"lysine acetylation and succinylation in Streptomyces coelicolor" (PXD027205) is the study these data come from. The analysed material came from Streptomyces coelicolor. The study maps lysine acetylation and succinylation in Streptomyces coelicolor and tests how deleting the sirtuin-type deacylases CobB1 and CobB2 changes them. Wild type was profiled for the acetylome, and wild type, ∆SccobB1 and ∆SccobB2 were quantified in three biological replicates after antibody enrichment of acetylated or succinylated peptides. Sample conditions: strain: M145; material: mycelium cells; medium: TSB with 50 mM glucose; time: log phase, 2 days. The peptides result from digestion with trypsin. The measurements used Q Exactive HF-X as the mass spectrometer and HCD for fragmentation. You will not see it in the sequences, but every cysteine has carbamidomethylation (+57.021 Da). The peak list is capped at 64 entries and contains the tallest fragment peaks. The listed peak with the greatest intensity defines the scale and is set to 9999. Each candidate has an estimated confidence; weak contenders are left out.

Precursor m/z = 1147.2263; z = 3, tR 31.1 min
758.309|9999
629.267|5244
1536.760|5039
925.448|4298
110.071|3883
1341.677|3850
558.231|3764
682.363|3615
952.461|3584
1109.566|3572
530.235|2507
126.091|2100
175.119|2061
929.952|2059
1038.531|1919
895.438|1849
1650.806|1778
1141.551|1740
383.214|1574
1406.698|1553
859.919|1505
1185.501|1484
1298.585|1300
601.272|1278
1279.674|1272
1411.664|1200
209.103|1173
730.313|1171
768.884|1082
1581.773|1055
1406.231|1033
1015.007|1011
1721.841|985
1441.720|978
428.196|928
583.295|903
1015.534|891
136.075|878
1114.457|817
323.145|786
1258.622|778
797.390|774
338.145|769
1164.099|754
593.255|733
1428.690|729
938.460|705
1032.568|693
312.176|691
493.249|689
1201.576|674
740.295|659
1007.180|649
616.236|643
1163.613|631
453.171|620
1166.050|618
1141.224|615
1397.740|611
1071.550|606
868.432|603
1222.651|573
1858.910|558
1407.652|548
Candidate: AAYDHAEPCVAIIK[Acetyl]HANPCGIAIGADVAEAHR
Probability: 0.99
Other contenders: none
Formula: C148H231N45O46S2
Monoisotopic mass: 3438.6561 Da
Precursor mass error: +0.3 ppm
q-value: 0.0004
Source protein: Bifunctional purine biosynthesis protein PurH (purH, Q9KY50)
Order taken from the database: A1-H5, P8-V10, P18-C19, A28-E29
Peak annotations:
110.07,H immonium
126.09,K(ac)-17 immonium
136.08,Y immonium
175.12,y1
209.10,int HA
312.18,y2
323.15,int HAN
338.15,int HAE
383.21,y3
428.20,int PCVA
453.17,int DHAE
493.25,int K[Acetyl]HAN
530.24,a5
558.23,b5
583.30,y5
593.26,b11(2+)
601.27,a6
629.27,b6
682.36,y6
730.31,a7
740.30,b7-18
758.31,b7
768.88,y15(2+)
797.39,y7
859.92,b15(2+)
868.43,y8
895.44,b16(2+)
925.45,y9
929.95,y18(2+)
952.46,b17(2+)
1015.01,y19(2+)
1038.53,y10
1071.55,y20(2+)
1109.57,y11
1114.46,b10
1141.22,prec-18(3+)
1141.55,prec-17(3+)
1163.61,y22(2+)
1166.05,b21(2+)
1185.50,b11
1201.58,b22(2+)
1222.65,y12
1279.67,y13
1298.59,b12
1341.68,y25(2+)
1411.66,b13
1441.72,y27(2+)
1536.76,y15
1581.77,b14
1650.81,y16
1721.84,y17
1858.91,y18